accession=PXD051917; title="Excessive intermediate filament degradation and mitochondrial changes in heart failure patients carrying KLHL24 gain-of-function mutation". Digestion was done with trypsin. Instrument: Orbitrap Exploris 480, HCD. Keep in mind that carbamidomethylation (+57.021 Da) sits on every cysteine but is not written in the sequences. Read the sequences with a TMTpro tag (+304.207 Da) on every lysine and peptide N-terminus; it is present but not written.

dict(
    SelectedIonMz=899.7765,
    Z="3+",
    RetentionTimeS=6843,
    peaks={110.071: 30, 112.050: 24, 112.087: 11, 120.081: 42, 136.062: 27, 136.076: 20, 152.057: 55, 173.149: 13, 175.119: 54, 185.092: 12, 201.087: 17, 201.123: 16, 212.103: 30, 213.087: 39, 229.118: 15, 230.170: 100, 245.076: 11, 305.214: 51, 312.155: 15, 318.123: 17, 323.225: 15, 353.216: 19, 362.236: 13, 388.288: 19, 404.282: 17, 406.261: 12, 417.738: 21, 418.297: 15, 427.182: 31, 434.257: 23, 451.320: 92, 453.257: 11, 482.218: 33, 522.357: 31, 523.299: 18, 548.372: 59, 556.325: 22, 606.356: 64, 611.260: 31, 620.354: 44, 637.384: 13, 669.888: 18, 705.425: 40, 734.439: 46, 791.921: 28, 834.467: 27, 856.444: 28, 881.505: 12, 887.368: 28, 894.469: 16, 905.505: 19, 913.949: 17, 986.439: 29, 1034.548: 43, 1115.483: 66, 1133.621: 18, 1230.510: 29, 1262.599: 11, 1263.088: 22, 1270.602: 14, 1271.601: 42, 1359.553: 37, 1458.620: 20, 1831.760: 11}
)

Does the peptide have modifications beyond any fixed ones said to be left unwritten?
No, there is none to report.

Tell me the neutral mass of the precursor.
2696.308 Da, the result of (m/z minus 1.00728) times 3.

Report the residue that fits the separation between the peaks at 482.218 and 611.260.
With a residue mass of 129.043, glutamate (E) matches the gap of 129.042.

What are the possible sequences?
{"EKMNQVEDEVFEEFCR": "99%"}

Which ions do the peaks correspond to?
1115.48	y8
175.12	y1
305.21	cleaved tag
620.35	b5²⁺
120.08	immonium F
1359.55	y10
482.22	y3
611.26	y4
986.44	y7
1230.51	y9
856.44	b9²⁺
791.92	b8²⁺
887.37	y6
434.26	b1
556.33	b4²⁺
1458.62	y11
669.89	b6²⁺
318.12	y2-NH3
406.26	a1
112.09	immonium R-NH3
1831.76	y14

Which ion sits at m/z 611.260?
m/z: 611.260 | Ion: y4 | Description: the last 4 residues (EFCR), charge 1+

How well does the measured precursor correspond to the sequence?
The calculated m/z comes out at 899.7763, for an error of +0.2 ppm.

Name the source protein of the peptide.
Structural maintenance of chromosomes protein 1A (SMC1A, Q14683), residues 767 to 782.